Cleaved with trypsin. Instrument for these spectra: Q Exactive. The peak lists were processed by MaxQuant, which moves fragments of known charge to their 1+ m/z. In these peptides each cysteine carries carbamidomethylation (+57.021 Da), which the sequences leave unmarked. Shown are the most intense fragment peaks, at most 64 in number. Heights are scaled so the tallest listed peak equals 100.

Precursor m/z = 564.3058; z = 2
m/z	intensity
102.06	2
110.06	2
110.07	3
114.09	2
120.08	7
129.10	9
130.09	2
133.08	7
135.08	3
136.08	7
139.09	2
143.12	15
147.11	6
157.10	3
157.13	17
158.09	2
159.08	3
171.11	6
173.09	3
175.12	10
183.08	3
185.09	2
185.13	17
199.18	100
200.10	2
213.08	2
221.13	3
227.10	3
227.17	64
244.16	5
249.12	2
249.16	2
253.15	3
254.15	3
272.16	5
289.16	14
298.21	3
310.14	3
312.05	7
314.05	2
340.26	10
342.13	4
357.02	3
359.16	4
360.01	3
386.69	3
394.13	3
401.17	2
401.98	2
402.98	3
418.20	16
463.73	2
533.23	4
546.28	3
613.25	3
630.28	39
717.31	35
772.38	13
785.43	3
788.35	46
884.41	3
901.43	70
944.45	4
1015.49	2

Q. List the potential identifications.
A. IILASPDENR
Reliability: 0.99
Runners-up: none

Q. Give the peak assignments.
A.
102.06	immonium E
157.10	int SP-CO
157.13	int LA-CO
158.09	y1-NH3
159.08	int AS
175.12	y1
185.09	int SP
185.13	int LA
199.18	a2
213.08	int PD
227.17	b2
254.15	int LAS-H2O
272.16	int LAS
289.16	y2
298.21	int ILA
340.26	b3
342.13	int PDE
359.16	y6++
418.20	y3
533.23	y4
613.25	y5-NH3
630.28	y5
717.31	y6
788.35	y7
884.41	y8-NH3
901.43	y8

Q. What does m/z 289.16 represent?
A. m/z 289.16: y2, the last 2 residues (NR), charge 1+.

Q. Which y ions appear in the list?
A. y1, y2, y3, y4, y5, y6, y7 and y8.